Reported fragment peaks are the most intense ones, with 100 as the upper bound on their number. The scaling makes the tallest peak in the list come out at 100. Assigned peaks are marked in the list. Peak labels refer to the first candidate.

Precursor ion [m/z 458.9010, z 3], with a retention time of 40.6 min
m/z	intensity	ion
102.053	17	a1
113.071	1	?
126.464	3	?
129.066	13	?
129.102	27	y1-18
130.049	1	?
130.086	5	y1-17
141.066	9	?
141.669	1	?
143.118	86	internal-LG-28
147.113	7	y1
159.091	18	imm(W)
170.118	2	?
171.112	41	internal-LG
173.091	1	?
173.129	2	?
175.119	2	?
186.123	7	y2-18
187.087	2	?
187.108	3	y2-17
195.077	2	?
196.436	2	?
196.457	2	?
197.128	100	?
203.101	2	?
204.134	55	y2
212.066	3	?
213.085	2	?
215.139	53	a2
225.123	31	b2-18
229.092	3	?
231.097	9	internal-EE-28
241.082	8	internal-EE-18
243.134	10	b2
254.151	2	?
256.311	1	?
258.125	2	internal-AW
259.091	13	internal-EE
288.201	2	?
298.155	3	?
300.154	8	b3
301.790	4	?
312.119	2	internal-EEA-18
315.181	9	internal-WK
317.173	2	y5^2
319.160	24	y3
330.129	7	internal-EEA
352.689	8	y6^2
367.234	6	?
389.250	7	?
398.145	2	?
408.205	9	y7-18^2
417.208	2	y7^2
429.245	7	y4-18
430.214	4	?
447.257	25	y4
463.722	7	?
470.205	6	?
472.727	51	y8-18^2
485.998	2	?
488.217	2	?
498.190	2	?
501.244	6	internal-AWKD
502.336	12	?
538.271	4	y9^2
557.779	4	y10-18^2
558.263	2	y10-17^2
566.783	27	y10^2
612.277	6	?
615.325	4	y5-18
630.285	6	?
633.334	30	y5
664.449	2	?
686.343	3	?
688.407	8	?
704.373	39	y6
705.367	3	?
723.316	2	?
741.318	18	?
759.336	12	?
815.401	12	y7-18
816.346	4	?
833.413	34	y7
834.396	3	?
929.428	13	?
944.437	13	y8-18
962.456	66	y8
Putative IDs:
1. ELGLEEAWKDGK - 99%
Modified residues: none; Error: -1.1 ppm; Intensity explained: 73%; Bonds covered: 10 of 11; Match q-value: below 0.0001; Protein: acetyl-CoA C-acyltransferase (SMACR_03278, A0A8S9A3N4); Neutral mass: 1373.681 Da; Order taken from the database: E1-L2

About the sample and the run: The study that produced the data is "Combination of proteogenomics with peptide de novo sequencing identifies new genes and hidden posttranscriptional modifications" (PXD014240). The sample analysed here came from Sordaria macrospora. Sample conditions: strain: R19027 (wild type); genotype: wild type; genome: PRJNA391581; material: mycelium; time: 7 days; medium: BMM liquid medium; method: trypsin digestion, pH 8. Cleavage enzyme: trypsin.